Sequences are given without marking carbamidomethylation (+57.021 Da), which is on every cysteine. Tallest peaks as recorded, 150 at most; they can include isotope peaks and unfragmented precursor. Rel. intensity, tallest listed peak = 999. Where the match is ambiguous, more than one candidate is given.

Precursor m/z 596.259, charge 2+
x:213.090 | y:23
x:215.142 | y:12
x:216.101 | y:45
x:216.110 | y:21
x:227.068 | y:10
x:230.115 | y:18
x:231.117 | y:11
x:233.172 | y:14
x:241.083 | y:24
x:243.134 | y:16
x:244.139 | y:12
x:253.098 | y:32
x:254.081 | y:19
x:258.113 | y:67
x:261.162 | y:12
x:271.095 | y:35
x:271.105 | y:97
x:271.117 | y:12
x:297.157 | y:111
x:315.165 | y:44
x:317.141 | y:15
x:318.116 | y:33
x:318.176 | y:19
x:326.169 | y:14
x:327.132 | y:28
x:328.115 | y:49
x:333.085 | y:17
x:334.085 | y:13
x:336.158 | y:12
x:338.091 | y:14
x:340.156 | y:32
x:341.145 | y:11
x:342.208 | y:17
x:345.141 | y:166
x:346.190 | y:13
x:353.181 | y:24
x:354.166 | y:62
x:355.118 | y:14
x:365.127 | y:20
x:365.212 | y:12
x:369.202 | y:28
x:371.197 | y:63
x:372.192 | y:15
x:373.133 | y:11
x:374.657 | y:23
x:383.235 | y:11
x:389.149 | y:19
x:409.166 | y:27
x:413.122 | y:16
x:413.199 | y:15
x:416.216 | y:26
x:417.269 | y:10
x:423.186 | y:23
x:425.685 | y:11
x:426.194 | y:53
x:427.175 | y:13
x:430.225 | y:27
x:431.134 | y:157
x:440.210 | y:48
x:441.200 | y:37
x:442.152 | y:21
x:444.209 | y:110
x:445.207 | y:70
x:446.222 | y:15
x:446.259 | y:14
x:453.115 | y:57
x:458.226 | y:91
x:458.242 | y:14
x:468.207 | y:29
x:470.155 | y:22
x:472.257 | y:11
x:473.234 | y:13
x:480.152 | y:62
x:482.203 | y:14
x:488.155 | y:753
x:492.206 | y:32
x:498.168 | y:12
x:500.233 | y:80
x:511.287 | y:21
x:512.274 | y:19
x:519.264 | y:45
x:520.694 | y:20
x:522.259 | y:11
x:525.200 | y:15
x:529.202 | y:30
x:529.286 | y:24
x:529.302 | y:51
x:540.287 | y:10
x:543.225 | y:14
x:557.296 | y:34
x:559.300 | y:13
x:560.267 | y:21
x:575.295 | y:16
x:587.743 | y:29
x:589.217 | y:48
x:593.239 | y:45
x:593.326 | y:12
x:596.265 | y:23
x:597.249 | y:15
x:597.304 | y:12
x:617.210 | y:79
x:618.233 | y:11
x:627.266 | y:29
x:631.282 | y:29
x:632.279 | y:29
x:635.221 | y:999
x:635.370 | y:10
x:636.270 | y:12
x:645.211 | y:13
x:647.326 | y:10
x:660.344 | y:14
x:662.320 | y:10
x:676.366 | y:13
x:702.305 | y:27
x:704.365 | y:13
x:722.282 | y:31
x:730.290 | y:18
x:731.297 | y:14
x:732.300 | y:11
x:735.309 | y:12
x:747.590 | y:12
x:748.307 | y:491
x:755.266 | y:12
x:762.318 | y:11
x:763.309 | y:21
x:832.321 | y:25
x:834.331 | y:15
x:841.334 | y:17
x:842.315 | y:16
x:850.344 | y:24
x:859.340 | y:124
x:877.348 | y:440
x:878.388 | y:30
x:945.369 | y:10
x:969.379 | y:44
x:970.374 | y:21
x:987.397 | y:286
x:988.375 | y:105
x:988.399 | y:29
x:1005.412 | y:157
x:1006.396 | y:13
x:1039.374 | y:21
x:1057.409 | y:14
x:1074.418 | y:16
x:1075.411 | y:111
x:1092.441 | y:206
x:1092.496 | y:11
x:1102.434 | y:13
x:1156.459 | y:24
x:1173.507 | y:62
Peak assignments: 243.134 internal Q[Deamidated]L, 261.162 internal LF, 271.105 y2, 297.157 b3-H2O, 315.165 b3, 318.116 y5 2+, 327.132 internal SQQ[Deamidated]-H2O, 333.085 internal GCD, 345.141 internal SQQ[Deamidated], 365.127 internal FGC, 374.657 y6 2+, 413.122 y3-H2O, 416.216 a4, 426.194 b4-H2O, 427.175 b4-NH3, 431.134 y3, 444.209 b4, 458.226 internal SQQ[Deamidated]L, 480.152 internal FGCD, 488.155 y4, 557.296 b5, 587.743 p-NH3 2+, 617.210 y5-H2O, 635.221 y5, 676.366 a6, 704.365 b6, 730.290 y6-H2O, 731.297 y6-H2O M+1, 732.300 y6-H2O M+2, 748.307 y6, 859.340 y7-H2O, 877.348 y7, 987.397 y8-H2O, 988.375 y8-NH3, 988.399 y8-H2O M+1, 1005.412 y8, 1074.418 y9-H2O, 1075.411 y9-NH3, 1092.441 y9
Candidate peptides:
1) VSQQ[Deamidated]LFGCDH: almost certain
Modifications: deamidation on Q4 | Monoisotopic mass: 1190.5026 Da | Bond coverage: 8 of 9 | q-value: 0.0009 | Measured neutral mass: 1190.503 Da | Residues the ladder does not order: D9-H10

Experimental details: The sample was digested using trypsin. The instrument in this experiment was timsTOF Pro.